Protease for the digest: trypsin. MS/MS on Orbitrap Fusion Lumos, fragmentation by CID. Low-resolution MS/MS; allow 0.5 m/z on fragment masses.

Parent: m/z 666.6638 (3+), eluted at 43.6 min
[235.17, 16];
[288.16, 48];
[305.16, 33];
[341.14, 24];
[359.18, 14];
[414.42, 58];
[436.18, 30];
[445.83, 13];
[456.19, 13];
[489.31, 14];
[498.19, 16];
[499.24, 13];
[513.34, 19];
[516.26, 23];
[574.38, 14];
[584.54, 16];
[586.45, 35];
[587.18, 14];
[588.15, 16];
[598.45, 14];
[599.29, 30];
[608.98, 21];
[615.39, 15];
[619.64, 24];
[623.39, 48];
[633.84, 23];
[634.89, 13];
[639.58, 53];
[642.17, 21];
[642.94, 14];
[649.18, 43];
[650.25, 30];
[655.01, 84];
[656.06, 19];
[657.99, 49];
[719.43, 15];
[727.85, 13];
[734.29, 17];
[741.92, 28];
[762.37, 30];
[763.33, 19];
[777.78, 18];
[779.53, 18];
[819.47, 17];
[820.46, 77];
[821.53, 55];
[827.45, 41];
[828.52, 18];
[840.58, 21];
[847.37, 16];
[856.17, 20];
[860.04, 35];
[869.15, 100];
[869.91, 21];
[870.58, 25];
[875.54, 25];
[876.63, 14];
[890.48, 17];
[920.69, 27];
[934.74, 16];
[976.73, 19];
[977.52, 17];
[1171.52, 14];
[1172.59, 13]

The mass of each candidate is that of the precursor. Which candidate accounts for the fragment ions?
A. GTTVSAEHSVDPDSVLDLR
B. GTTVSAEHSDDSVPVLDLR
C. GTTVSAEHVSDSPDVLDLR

C (GTTVSAEHVSDSPDVLDLR).

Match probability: 0.99
What each peak is:
288.16  y2
341.14  b4-H2O
359.18  b4
414.42  y7^2+
498.19  y4-H2O
516.26  y4
586.45  b12^2+
615.39  y5
820.46  y15^2+
827.45  y7
828.52  y7 iso1
856.17  b17^2+
920.69  y17^2+
1171.52  b12
1172.59  b12 iso1